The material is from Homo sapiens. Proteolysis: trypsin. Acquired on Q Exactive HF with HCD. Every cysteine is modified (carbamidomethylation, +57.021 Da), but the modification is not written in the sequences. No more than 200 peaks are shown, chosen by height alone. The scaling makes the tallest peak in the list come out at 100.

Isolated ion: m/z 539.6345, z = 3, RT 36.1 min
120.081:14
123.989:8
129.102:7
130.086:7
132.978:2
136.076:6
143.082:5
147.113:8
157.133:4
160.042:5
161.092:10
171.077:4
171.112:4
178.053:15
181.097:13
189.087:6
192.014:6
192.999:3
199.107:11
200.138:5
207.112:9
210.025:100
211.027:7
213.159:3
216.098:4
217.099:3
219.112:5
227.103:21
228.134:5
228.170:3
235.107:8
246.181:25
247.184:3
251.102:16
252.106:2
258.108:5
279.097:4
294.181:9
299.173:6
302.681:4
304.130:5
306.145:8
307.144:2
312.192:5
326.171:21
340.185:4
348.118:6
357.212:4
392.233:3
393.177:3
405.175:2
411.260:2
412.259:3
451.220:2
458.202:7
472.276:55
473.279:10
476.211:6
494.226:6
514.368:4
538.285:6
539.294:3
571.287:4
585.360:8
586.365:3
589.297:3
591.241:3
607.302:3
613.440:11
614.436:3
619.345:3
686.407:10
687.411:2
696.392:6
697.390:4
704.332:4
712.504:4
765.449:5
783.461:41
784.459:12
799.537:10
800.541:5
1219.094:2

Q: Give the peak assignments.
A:
ion	m/z
y1	147.113
y2	246.181
y4	472.276
y5	585.360
y6	686.407
y7	783.461
y7²⁺	392.233
b2	189.087
b5	494.226
b6	607.302
y1-H2O	129.102
y1-NH3	130.086
y2-H2O	228.170
y3-H2O	357.212
y7-H2O	765.449
b2-H2O	171.077
b3-H2O	258.108
b4-H2O	405.175
b5-H2O	476.211
b6-H2O	589.297
b7-NH3	704.332
a2	161.092
int. LPT-H2O	294.181
int. ALN	299.173
int. SFA	306.145
int. LPT	312.192
int. PEV	326.171
int. LPE	340.185
int. SSFA	393.177
int. PTLPE	538.285
immonium F	120.081
y2 isotope	247.184
y4 isotope	473.279
y5 isotope	586.365
y6 isotope	687.411
y7 isotope	784.459

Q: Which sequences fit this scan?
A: TSSFALNLPTLPEVK (99%)